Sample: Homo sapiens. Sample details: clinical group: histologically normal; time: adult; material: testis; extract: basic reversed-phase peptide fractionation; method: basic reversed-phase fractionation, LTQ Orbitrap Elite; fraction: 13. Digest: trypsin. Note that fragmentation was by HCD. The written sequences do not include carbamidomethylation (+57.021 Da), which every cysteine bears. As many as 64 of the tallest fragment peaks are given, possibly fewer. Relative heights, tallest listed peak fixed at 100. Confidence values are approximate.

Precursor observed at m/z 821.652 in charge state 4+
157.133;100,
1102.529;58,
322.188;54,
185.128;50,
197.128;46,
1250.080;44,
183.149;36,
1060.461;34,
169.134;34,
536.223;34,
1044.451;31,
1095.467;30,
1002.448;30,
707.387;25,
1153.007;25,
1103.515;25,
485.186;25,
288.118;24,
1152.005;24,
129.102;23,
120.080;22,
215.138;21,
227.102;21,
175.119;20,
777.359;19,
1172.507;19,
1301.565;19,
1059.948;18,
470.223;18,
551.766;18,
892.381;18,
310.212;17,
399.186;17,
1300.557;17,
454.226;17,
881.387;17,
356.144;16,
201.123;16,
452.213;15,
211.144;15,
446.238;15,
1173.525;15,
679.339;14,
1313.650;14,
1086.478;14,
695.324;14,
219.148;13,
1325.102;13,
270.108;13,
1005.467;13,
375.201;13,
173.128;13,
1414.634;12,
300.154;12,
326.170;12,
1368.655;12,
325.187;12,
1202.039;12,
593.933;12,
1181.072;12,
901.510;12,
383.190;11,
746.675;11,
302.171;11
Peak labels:
y1	175.12
y2	322.19
y5	679.34
y7	881.39
y8	1044.45
y9	1172.51
y10	1300.56
y17²⁺	1002.45
y18²⁺	1059.95
y19²⁺	1095.47
y20²⁺	1152.01
y22²⁺	1250.08
b2	185.13
y19-H2O²⁺	1086.48
b5-H2O	454.23
a2	157.13
int ADT-H2O	270.11
int ADT	288.12
int IAD	300.15
int TLS	302.17
int IPV	310.21
immonium F	120.08
y10 13C	1301.57
Proposed peptide: AIADTLSIPVIAN[+0.9840]GGSHDHIQQYSDIEDFR
Chance of being right: 0.80
Could also be: AIADTLSIPVIANGGSHDHIQ[+0.9840]QYSDIEDFR (0.10)
Positional isomers that this scan does not fully resolve.
Precursor neutral mass: 3282.579 Da